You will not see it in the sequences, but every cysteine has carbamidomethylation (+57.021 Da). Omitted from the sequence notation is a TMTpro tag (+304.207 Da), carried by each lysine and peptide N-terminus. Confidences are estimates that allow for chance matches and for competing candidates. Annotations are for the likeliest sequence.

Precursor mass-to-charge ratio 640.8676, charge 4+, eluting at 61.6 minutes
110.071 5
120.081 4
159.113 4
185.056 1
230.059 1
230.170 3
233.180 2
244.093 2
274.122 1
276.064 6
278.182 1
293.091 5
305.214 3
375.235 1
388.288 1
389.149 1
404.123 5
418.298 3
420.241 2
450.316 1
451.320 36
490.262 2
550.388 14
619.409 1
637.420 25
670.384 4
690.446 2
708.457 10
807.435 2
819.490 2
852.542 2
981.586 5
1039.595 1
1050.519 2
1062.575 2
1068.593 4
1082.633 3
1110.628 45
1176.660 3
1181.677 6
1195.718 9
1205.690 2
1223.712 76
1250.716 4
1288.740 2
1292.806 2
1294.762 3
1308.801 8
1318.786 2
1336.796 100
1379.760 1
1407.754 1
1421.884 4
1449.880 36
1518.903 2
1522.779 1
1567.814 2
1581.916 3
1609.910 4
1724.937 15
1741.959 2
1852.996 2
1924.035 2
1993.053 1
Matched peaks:
451.320 y1 +K
550.388 y2 +V
637.420 y3 +S
708.457 y4 +A
420.241 b1 +D
852.542 b2 +K
981.586 b3 +E
1110.628 b4 +E
1223.712 b5 +I
1336.796 b6 +L
1449.880 b7 +I
1609.910 b8 +C
1724.937 b9 +D
1852.996 b10 +Q
1924.035 b11 +A
619.409 y3-H2O
690.446 y4-H2O
819.490 y5-NH3
1318.786 b6-H2O
1993.053 b12-H2O
1082.633 a4
1195.718 a5
1308.801 a6
1421.884 a7
1581.916 a8
244.093 DQ internal
274.122 IC internal
276.064 CD internal
389.149 ICD internal
404.123 CDQ internal
305.214 cleaved tag
Interpretation: DKEEILICDQASVK (confidence 99%)
Mass error: +0.5 ppm
Share of listed intensity explained: 84%
Protein: Ubiquilin-4 (Ubqln4, D4A3P1)
Location: 22-35

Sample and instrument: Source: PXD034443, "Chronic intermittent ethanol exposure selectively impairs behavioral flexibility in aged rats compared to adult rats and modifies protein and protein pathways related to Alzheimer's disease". Sample organism: Rattus norvegicus. Experimental condition: material: hippocampus; time: young adult (8 weeks old at start); tmt mix: ethanol gavage and water gavage rats; fraction: 22. Digestion of the proteins employed trypsin. Run on Q Exactive HF.